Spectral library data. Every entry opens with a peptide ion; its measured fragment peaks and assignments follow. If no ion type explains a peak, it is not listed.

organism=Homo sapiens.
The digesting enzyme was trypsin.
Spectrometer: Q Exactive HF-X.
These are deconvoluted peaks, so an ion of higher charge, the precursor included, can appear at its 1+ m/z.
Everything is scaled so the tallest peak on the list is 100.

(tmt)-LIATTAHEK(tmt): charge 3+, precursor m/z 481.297
• 102.055  4% E immonium
• 110.071  100% H immonium
• 181.108  2% int AH-CO
• 209.103  5% int AH
• 230.170  44% intact tag
• 239.114  4% int HE-CO
• 249.098  2% int HE-H2O
• 267.109  5% int HE
• 315.259  5% a1+
• 343.254  17% b1+
• 376.275  43% y1+
• 428.343  2% a2+
• 456.338  21% b2+
• 487.307  6% y2-H2O+
• 505.318  52% y2+
• 527.375  21% b3+
• 600.427  2% a4+
• 610.412  12% b4-H2O+
• 628.423  15% b4+
• 642.377  44% y3+
• 701.475  4% a5+
• 711.460  15% b5-H2O+
• 713.414  8% y4+
• 729.470  15% b5+
• 772.513  2% a6+
• 782.497  6% b6-H2O+
• 800.508  9% b6+
• 814.462  2% y5+
• 915.508  2% y6+
• 986.543  2% y7+
• 1441.876  9% parent+
Certainty: 99%

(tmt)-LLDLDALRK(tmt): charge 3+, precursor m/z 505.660
• 112.087  1% R-NH3 immonium
• 157.134  9% int AL-CO
• 185.129  3% int AL
• 201.123  2% int LD-CO
• 229.118  5% int LD
• 230.170  78% intact tag
• 300.156  2% int LDA
• 315.259  12% a1+
• 323.234  2% y3++
• 341.230  3% int ALR
• 343.254  17% b1+
• 350.240  2% y4-NH3++
• 376.276  45% y1+
• 407.754  2% y5-NH3++
• 428.344  2% a2+
• 456.338  9% b2+
• 515.351  22% y2-NH3+
• 532.378  3% y2+
• 571.366  56% b3+
• 586.865  9% y8++
• 628.435  15% y3-NH3+
• 684.450  7% b4+
• 699.472  5% y4-NH3+
• 716.499  93% y4+
• 799.478  49% b5+
• 814.498  3% y5-NH3+
• 842.519  10% a6+
• 870.513  25% b6+
• 944.609  45% y6+
• 1059.635  4% y7+
• 1139.700  4% b8+
• 1172.716  1% y8+
• 1514.969  100% parent+
Certainty: 99%

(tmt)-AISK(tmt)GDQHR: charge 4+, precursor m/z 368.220
• 101.071  3% Q immonium
• 110.071  100% H immonium
• 112.087  6% R-NH3 immonium
• 156.593  2% y2++
• 157.108  2% y1-H2O+
• 158.092  7% y1-NH3+
• 175.119  37% y1+
• 212.109  5% y3-NH3++
• 230.170  61% intact tag
• 273.212  5% a1+
• 301.207  16% b1+
• 312.178  5% y2+
• 381.151  3% int DQH
• 386.296  2% a2+
• 414.291  6% b2+
• 423.210  6% y3-NH3+
• 440.236  3% y3+
• 515.819  3% b6++
• 612.284  1% y5+
• 858.580  2% b4+
Certainty: 99%